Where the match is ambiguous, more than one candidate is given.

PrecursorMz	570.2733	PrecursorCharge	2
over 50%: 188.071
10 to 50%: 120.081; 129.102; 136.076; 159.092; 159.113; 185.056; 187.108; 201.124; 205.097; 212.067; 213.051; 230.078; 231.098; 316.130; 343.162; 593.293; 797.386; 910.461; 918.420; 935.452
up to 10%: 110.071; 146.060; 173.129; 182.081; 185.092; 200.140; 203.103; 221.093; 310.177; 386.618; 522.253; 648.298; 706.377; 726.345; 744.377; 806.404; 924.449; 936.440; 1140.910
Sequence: DNIAKYTEW
Confidence: 0.99
Other possibilities: -
PTMs: none; Cleavages seen: 5 of 8; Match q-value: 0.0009; From protein: Rho guanine nucleotide exchange factor 12 (ARHGEF12, Q9NZN5); Protein positions: 945-953; Taxon: Homo sapiens; Precursor neutral mass: 1138.532 Da; Order taken from the database: D1-N2, K5-T7
Ions assigned: immonium Y (136.076), immonium W (159.092), AK internal (200.140), TE-CO internal (203.103), y1 (205.097), b2-H2O (212.067), b2-NH3 (213.051), b2 (230.078), TE internal (231.098), y2-H2O (316.130), b3 (343.162), KYTE internal (522.253), y5 (726.345), y6 (797.386), b7 (806.404), y7 (910.461), b8-NH3 (918.420), b8 (935.452)

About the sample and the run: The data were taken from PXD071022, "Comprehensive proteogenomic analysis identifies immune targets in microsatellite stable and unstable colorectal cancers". Species: Homo sapiens. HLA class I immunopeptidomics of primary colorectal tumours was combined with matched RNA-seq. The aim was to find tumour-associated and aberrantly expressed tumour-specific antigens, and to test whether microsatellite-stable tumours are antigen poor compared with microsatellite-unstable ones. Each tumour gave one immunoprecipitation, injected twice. The sample: material: primary tumor tissue (large intestine); clinical group: colorectal adenocarcinoma; extract: HLA class I peptides (W6/32 immunoprecipitation). No enzymatic digestion preceded the measurement of these peptides. The instrument used was Orbitrap Ascend.